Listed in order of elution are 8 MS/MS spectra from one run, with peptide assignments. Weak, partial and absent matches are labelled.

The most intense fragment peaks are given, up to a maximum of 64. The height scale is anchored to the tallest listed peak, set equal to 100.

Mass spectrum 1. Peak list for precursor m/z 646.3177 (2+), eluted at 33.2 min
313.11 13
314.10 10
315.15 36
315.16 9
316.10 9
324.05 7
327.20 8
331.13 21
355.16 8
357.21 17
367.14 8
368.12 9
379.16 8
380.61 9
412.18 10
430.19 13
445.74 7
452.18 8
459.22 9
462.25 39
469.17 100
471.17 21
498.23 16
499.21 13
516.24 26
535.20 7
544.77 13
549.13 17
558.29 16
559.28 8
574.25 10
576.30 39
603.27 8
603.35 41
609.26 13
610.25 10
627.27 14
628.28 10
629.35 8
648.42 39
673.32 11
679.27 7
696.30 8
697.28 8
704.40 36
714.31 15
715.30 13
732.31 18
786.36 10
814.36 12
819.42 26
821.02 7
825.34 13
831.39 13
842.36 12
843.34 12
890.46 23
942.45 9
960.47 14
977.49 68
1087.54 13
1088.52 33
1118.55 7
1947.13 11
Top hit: WQSADKNSEVK
Posterior probability: 99%
Alternative assignments: none in contention
Mods: none
Elemental formula: C55H86N16O20
Precursor error: +0.3 ppm
Marked peaks:
977.49 y9
576.30 y5
462.25 y4
704.40 y6
315.15 b2
1088.52 y10-NH3
819.42 y7
890.46 y8
331.13 int. NSE
357.21 y3-H2O
558.29 y5-H2O
960.47 y9-NH3
313.11 int. NSE-H2O
1087.54 y10-H2O
544.77 y10-NH3 2+
430.19 int. NSEV
315.16 int. ADK
459.22 int. KNSE
559.28 y5-NH3
445.74 y8 2+

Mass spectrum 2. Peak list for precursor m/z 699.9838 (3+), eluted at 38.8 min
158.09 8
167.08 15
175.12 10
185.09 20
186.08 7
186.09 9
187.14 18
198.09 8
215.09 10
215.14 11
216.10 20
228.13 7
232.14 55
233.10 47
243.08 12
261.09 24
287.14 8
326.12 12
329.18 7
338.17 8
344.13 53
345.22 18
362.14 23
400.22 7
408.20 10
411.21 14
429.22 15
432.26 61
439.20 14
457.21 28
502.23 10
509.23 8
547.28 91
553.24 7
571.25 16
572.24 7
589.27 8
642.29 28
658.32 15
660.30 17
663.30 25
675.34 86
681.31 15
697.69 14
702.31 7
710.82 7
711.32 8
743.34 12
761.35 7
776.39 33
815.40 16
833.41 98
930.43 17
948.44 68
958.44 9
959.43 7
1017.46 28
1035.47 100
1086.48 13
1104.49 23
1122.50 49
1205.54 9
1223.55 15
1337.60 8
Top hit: EMTLNATNTSSDGTQDSIGR
Posterior probability: 99%
Alternative assignments: none in contention
Mods: none
Elemental formula: C81H136N26O37S
Precursor error: +0.7 ppm
Marked peaks:
1035.47 y10
833.41 y8
547.28 y5
675.34 y6
948.44 y9
432.26 y4
232.14 y2
344.13 b3-H2O
1122.50 y11
233.10 a2
776.39 y7
642.29 b6-H2O
457.21 b4-H2O
1017.46 y10-H2O
261.09 b2
1104.49 y11-H2O
362.14 b3
216.10 int. TN
187.14 int. TL-CO
345.22 y3
930.43 y9-H2O
660.30 b6
815.40 y8-H2O
571.25 b5-H2O
1223.55 y12
658.32 y6-NH3
243.08 b2-H2O
743.34 b7-H2O
215.14 int. TL
408.20 y8-H2O 2+
175.12 y1
958.44 b9-H2O
186.09 int. NA
1205.54 y12-H2O
509.23 y10-H2O 2+
1337.60 y13
198.09 int. TN-H2O
338.17 y6 2+
589.27 b5
287.14 int. NAT
158.09 y1-NH3
711.32 y14-NH3 2+
400.22 int. TLNA
329.18 int. TLN
228.13 int. LN
553.24 y11-NH3 2+
572.24 b5-NH3
761.35 b7
710.82 y14-H2O 2+

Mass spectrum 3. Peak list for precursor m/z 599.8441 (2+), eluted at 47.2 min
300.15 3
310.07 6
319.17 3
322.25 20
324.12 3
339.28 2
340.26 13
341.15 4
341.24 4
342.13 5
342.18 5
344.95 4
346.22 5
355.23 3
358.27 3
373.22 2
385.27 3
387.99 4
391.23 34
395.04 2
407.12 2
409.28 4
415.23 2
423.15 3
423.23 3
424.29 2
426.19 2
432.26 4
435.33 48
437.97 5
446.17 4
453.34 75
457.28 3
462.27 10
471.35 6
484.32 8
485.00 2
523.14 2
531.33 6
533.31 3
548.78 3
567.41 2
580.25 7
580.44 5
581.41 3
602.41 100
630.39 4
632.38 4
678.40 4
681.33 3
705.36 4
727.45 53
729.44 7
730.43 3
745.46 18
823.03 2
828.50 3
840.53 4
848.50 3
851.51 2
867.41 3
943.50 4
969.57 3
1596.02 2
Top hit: ETQIPVVLSGR
Posterior probability: 99%
Alternative assignments: none in contention
Mods: none
Elemental formula: C52H91N15O17
Precursor error: +1.6 ppm
Marked peaks:
727.45 y7
531.33 y5
342.13 b3-NH3
630.39 y6
341.15 b3-H2O
840.53 y8
432.26 y4
319.17 y3
415.23 y4-NH3

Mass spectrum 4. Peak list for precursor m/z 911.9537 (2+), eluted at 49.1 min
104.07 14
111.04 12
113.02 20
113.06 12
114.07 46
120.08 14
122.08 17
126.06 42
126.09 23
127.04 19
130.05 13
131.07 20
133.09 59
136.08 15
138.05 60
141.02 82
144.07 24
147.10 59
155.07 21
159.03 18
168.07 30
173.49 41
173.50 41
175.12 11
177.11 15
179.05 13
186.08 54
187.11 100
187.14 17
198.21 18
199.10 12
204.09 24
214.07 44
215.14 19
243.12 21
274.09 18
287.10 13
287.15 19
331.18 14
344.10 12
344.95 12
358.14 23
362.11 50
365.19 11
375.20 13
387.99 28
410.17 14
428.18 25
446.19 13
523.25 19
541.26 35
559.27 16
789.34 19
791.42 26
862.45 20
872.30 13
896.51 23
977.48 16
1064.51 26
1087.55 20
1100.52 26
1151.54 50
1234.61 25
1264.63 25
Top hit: SADATLLSSDAPVMVM[Oxidation]AK
Posterior probability: 85%
Alternative assignments: none in contention
Mods: oxidation on M16
Elemental formula: C76H131N19O28S2
Precursor error: +4.2 ppm
Marked peaks:
1151.54 y11
541.26 b6-H2O
791.42 y7
1064.51 y10
428.18 b5-H2O
1264.63 y12
1087.55 y11-CH4SO
862.45 y8
559.27 b6
977.48 y9
446.19 b5
365.19 y3

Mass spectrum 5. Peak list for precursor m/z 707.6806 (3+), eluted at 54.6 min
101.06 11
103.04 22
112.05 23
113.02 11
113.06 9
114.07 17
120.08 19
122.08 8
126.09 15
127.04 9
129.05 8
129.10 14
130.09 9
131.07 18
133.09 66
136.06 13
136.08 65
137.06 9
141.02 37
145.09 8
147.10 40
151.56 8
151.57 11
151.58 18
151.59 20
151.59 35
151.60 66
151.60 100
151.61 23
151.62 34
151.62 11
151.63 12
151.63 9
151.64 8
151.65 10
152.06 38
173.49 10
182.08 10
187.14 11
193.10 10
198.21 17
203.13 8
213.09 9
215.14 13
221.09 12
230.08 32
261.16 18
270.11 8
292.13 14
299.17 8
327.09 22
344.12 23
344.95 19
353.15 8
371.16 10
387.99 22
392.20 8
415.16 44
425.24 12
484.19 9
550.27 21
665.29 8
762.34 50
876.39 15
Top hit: DNNAIVTLGYALNPDGTMNK
Posterior probability: 90%
Alternative assignments: none in contention
Mods: none
Elemental formula: C90H145N25O32S
Precursor error: -0.4 ppm
Marked peaks:
136.08 imm Y
762.34 y7
415.16 b4
230.08 b2
344.12 b3
327.09 b3-NH3
550.27 y5
261.16 y2
876.39 y8
292.13 int. GYA
129.10 y1-H2O
371.16 int. PDGT
130.09 y1-NH3
392.20 y3
299.17 int. NAI
665.29 y6
270.11 int. PDG

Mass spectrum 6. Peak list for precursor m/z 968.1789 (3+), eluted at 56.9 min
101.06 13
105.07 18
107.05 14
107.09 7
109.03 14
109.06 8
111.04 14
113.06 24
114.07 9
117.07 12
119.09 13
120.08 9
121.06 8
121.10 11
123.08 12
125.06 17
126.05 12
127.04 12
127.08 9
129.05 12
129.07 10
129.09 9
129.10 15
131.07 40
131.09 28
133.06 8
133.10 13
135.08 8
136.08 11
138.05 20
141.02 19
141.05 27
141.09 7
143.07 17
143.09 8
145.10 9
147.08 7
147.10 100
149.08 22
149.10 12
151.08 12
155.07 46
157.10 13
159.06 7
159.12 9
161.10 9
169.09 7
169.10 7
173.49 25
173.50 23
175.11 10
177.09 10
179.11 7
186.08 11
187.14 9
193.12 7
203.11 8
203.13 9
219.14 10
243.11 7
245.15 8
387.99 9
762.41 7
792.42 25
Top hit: KVNQLDTQLTLNNADTLIDPTGNLYK
Posterior probability: 60%
Alternative assignments: none in contention
Marked peaks:
792.42 y7
129.10 y1-H2O
136.08 imm Y
147.08 y2-NH3 2+

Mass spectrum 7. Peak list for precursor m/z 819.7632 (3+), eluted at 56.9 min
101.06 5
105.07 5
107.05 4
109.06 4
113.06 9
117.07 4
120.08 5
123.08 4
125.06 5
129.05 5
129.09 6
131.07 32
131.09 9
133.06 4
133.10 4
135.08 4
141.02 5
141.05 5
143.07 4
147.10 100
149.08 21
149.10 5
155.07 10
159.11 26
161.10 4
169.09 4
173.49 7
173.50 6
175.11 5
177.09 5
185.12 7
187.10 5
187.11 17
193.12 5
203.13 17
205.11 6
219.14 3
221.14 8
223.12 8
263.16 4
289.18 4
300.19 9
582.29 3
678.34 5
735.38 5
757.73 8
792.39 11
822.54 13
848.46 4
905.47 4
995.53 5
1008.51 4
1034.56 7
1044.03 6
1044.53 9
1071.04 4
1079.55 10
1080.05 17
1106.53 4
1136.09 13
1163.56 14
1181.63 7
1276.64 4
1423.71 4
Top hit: SVLAADNHLIFIGSNINSSDKNK
Posterior probability: 99%
Alternative assignments: none in contention
Mods: none
Elemental formula: C106H173N31O36
Precursor error: +0.7 ppm
Marked peaks:
159.11 a2
1080.05 y20 2+ 13C
187.11 b2
1163.56 y11
1136.09 y21 2+
792.39 y7
1079.55 y20 2+
1044.53 y19 2+ 13C
300.19 b3
757.73 y21 3+
1181.63 b11
1034.56 b10
1044.03 y19 2+
120.08 imm F
678.34 y6
905.47 y8
1071.04 y20-NH3 2+
1423.71 y13
1276.64 y12
1106.53 y10
1008.51 y18 2+
582.29 y11 2+

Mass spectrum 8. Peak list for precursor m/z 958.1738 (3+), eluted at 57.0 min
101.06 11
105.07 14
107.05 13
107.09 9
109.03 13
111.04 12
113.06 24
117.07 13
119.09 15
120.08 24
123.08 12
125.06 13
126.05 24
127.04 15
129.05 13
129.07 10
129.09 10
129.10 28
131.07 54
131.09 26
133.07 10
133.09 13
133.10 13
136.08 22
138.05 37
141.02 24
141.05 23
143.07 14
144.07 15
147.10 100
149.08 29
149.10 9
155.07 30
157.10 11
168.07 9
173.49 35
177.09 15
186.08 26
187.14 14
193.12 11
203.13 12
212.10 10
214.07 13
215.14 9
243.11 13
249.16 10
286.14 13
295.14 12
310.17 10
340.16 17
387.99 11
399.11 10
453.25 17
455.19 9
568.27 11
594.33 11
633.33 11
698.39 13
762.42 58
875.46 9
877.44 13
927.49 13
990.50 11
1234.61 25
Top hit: KVNQLDTQLTLNNADTLIDPAGNLYK
Posterior probability: 60%
Alternative assignments: none in contention
Marked peaks:
762.42 y7
129.10 y1-H2O
136.08 imm Y
453.25 b4-NH3
927.49 b8
877.44 y8
698.39 b6
594.33 y5
310.17 y2

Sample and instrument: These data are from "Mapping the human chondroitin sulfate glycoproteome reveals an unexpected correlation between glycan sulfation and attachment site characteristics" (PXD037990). Glycoproteomic method development for site-specific sequencing of chondroitin sulfate chains on proteoglycan core proteins from human urine of healthy individuals. Enriched glycopeptides from one urine sample were partially (30 s) or exhaustively (3 h) depolymerized with chondroitinase ABC, and a second sample was treated with heparinase only to analyse intact chondroitin sulfate glycopeptides. The sample: organism: Homo sapiens; material: urine; clinical group: healthy; extract: strong anion exchange enriched chondroitin sulfate glycopeptides. Digestion enzyme: trypsin. The measurements used Orbitrap Fusion as the mass spectrometer and HCD for fragmentation.